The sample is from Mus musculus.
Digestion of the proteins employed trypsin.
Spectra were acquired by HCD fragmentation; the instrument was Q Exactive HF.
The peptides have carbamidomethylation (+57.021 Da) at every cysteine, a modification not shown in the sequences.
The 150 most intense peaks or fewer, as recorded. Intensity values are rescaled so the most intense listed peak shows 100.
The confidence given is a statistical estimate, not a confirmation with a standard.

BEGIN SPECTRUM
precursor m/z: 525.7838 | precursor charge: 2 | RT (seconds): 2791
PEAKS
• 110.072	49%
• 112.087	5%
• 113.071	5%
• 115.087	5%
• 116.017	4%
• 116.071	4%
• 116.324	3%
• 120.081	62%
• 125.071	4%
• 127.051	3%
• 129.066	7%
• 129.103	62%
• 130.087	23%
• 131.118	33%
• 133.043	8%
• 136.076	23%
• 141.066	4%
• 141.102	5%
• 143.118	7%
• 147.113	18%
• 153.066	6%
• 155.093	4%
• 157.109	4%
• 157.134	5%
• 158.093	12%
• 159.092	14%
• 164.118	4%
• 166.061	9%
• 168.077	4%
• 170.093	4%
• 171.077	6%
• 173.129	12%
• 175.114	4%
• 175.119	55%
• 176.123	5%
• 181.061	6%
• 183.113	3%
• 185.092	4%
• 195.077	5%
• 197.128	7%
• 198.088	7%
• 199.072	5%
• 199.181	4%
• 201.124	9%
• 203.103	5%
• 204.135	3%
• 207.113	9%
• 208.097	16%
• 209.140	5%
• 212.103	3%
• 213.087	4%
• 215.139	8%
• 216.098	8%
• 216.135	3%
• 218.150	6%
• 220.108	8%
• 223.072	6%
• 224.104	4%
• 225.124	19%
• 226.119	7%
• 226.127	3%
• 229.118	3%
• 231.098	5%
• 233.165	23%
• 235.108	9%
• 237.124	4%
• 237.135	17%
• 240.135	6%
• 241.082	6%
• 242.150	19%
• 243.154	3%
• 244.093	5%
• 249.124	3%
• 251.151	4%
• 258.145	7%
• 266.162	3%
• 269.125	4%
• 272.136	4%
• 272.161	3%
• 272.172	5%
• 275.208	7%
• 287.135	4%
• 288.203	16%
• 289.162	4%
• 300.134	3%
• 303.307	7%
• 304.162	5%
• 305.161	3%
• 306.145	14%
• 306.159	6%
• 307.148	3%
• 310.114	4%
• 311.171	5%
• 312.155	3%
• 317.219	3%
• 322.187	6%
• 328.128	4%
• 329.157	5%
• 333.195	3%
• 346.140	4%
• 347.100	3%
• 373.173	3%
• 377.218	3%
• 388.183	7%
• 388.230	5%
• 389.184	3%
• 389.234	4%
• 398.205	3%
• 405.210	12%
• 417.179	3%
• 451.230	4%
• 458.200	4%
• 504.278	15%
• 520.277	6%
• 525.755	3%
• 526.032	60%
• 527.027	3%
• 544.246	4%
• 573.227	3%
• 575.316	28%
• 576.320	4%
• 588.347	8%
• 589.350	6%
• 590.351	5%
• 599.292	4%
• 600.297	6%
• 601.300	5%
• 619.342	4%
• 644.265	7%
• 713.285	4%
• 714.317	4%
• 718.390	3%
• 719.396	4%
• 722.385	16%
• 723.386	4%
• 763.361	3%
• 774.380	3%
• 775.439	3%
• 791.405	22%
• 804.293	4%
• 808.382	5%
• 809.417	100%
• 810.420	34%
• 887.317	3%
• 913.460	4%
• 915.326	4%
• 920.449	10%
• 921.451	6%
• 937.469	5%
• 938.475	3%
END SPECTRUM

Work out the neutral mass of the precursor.
In daltons, 1049.553, from (m/z − 1.00728) × 2.

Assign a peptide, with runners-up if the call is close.
LQSFAVTER, very strong, 99%

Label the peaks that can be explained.
809.417 -> y7 | 120.081 -> imm F | 175.119 -> y1 | 810.420 -> y7 M+1 | 575.316 -> y5 | 791.405 -> y7-H2O | 242.150 -> b2 | 225.124 -> b2-NH3 | 722.385 -> y6 | 504.278 -> y4 | 306.145 -> SFA internal | 405.210 -> y3 | 158.093 -> y1-NH3 | 920.449 -> y8-NH3 | 388.183 -> y3-NH3 | 921.451 -> y8-NH3 M+1 | 112.087 -> imm R-NH3 | 937.469 -> y8 | 311.171 -> b3-H2O | 304.162 -> y2 | 176.123 -> y1 M+1 | 576.320 -> y5 M+1 | 157.109 -> y1-H2O | 723.386 -> y6 M+1 | 287.135 -> y2-NH3 | 226.127 -> b2-NH3 M+1 | 938.475 -> y8 M+1 | 312.155 -> b3-NH3 | 243.154 -> b2 M+1 | 307.148 -> SFA internal M+1 | 272.161 -> AVT internal | 389.184 -> y3-NH3 M+1

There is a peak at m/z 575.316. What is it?
That's y5 at m/z 575.316, in other words the last 5 residues (AVTER), charge 1+.

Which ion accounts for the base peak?
m/z 809.417 = y7; the last 7 residues (SFAVTER), charge 1+.

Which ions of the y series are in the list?
y1, y2, y3, y4, y5, y6, y7 and y8.